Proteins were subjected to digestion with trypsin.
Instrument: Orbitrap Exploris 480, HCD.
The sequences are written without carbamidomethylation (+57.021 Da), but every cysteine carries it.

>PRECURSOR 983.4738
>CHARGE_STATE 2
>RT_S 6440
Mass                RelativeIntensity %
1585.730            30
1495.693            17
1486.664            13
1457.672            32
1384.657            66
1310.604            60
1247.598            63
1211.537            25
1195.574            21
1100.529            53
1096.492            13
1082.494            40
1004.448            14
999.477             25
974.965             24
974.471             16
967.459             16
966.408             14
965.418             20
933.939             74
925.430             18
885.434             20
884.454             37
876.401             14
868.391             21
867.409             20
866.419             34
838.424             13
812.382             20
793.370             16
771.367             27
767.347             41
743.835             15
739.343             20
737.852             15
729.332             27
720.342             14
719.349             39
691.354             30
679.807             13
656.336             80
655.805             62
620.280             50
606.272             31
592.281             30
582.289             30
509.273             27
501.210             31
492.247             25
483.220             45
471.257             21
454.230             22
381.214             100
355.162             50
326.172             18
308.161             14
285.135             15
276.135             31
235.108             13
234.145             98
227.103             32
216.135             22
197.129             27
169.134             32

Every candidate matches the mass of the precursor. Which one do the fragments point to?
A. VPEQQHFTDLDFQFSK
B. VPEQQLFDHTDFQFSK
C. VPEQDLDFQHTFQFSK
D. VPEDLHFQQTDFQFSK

A; VPEQQHFTDLDFQFSK.

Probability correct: 99%
Assigned peaks:
169.134 a2+
197.129 b2+
216.135 y2-H2O+
227.103 int PE
234.145 y2+
235.108 int FS
276.135 int FQ
285.135 int HF
308.161 b3-H2O+
326.172 b3+
355.162 int PEQ
381.214 y3+
454.230 b4+
483.220 int PEQQ
492.247 y4-NH3+
501.210 int HFTD
509.273 y4+
582.289 b5+
620.280 int PEQQH
655.805 b11++
656.336 y5+
691.354 a6+
719.349 b6+
767.347 int PEQQHF
771.367 y6+
793.370 b13++
812.382 y13-NH3++
838.424 a7+
866.419 b7+
876.401 y14-H2O++
884.454 y7+
925.430 y15-NH3++
933.939 y15++
967.459 b8+
974.471 p-H2O++
974.965 p-NH3++
999.477 y8+
1082.494 b9+
1100.529 y9+
1195.574 b10+
1247.598 y10+
1310.604 b11+
1384.657 y11+
1457.672 b12+
1495.693 y12-NH3+
1585.730 b13+